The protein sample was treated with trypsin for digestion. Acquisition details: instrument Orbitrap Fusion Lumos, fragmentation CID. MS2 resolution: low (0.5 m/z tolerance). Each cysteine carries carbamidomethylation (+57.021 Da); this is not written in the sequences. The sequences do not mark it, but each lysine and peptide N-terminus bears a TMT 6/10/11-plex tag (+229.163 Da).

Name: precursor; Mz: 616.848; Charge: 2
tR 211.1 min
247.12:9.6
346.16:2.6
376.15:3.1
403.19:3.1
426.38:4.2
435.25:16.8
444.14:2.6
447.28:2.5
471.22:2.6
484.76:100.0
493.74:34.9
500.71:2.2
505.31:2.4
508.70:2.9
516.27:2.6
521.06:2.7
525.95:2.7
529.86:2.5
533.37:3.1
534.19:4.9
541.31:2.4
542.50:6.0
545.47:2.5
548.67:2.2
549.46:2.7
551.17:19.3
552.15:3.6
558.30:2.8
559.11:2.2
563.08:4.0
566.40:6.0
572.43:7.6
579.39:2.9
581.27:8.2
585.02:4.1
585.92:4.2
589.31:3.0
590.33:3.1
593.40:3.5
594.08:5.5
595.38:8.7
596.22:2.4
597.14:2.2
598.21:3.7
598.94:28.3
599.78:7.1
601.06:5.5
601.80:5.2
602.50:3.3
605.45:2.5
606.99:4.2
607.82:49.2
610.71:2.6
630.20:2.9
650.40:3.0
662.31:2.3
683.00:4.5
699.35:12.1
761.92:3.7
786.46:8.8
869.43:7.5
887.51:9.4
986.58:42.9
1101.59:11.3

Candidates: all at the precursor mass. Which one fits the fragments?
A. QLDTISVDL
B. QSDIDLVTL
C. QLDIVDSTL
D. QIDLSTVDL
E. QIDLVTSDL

D, QIDLSTVDL.

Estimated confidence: near certain
Peaks accounted for: 247.12: y2, 346.16: y3, 447.28: y4, 534.19: y5, 471.22: b2, 699.35: b4, 786.46: b5, 887.51: b6, 986.58: b7, 1101.59: b8, 516.27: y5-H2O, 869.43: b6-H2O, 558.30: a3, 607.82: prec-H2O^2+